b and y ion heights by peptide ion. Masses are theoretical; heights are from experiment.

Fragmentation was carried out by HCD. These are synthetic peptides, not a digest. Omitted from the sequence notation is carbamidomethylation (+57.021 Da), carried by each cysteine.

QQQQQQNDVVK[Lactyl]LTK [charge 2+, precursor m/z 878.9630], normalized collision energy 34
147.113/32 = y1
248.160/64 = y2
257.124/59 = b2
361.245/61 = y3
385.183/39 = b3
561.361/100 = y4
660.429/51 = y5
759.497/31 = y6
874.524/24 = y7
988.567/49 = y8
1116.626/39 = y9
1196.565/11 = b10
1244.684/25 = y10
1372.743/18 = y11
1500.802/15 = y12

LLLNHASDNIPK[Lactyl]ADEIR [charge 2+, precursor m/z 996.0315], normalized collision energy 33
175.119/31 = y1
227.175/24 = b2
288.203/18 = y2
417.246/20 = y3
454.302/6 = b4
532.273/7 = y4
591.361/18 = b5
603.310/6 = y5
662.398/18 = b6
749.430/4 = b7
769.384/22 = y13²⁺
826.405/10 = y14²⁺
864.457/12 = b8
882.947/8 = y15²⁺
900.479/100 = y7
978.500/15 = b9
1013.563/8 = y8
1091.584/18 = b10
1127.605/26 = y9
1242.632/16 = y10
1329.664/71 = y11
1400.702/70 = y12
1537.760/14 = y13
1651.803/8 = y14

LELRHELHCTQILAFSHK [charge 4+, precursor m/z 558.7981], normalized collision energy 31
147.113/6 = y1
217.131/1 = b5³⁺
243.134/2 = b2
259.640/2 = y4²⁺
284.172/11 = y2
295.158/4 = y5²⁺
351.700/7 = y6²⁺
371.204/16 = y3
430.552/6 = b10³⁺
473.238/18 = b11³⁺
510.933/2 = b12³⁺
514.785/6 = b8²⁺
518.272/26 = y4
574.291/4 = y14³⁺
589.309/71 = y5
594.801/11 = b9²⁺
645.325/14 = b10²⁺
649.378/1 = b5
702.393/33 = y6
707.034/2 = y17³⁺
709.354/100 = b11²⁺
765.896/47 = b12²⁺
778.421/6 = b6
815.477/7 = y7
822.438/7 = b13²⁺
891.505/5 = b7
1028.564/4 = b8

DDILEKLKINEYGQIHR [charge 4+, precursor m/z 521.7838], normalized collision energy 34
156.593/17 = y2²⁺
175.119/69 = y1
213.135/18 = y3²⁺
231.061/92 = b2
277.164/5 = y4²⁺
305.675/23 = y5²⁺
312.178/100 = y2
344.145/65 = b3
377.196/3 = y9³⁺
387.206/27 = y6²⁺
414.229/2 = b7²⁺
419.895/5 = y10³⁺
425.262/69 = y3
451.728/6 = y7²⁺
457.229/11 = b4
457.589/4 = y11³⁺
478.277/2 = b8²⁺
492.264/2 = b12³⁺
500.288/20 = y12³⁺
508.749/20 = y8²⁺
534.819/2 = b9²⁺
543.302/25 = y13³⁺
553.320/21 = y4
565.291/11 = y9²⁺
580.997/84 = y14³⁺
586.272/4 = b5
591.840/3 = b10²⁺
610.342/66 = y5
618.691/25 = y15³⁺
629.339/18 = y10²⁺
656.361/6 = b11²⁺
657.034/5 = y16³⁺
685.881/20 = y11²⁺
714.367/2 = b6
749.928/28 = y12²⁺
766.404/3 = b13²⁺
773.405/19 = y6
814.449/20 = y13²⁺
827.451/5 = b7
830.433/2 = b14²⁺
870.991/5 = y14²⁺
902.448/5 = y7
955.546/1 = b8
1016.491/7 = y8
1129.575/2 = y9

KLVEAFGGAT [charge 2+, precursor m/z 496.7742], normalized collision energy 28
120.066/100 = y1
191.103/17 = y2
242.186/7 = b2
248.124/1 = y3
305.146/7 = y4
341.255/14 = b3
344.705/2 = b6²⁺
373.216/12 = b7²⁺
401.727/7 = b8²⁺
437.245/1 = b9²⁺
452.214/8 = y5
470.297/9 = b4
523.251/4 = y6
541.334/17 = b5
652.294/3 = y7
688.403/20 = b6
745.424/13 = b7
802.446/75 = b8
873.483/93 = b9

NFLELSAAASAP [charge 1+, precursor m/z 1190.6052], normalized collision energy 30
187.108/45 = y2
262.119/53 = b2
345.177/9 = y4
375.203/47 = b3
487.251/8 = y6
504.245/100 = b4
574.283/8 = y7
617.329/61 = b5
687.367/11 = y8
704.361/39 = b6
775.398/50 = b7
846.436/48 = b8
1004.505/6 = b10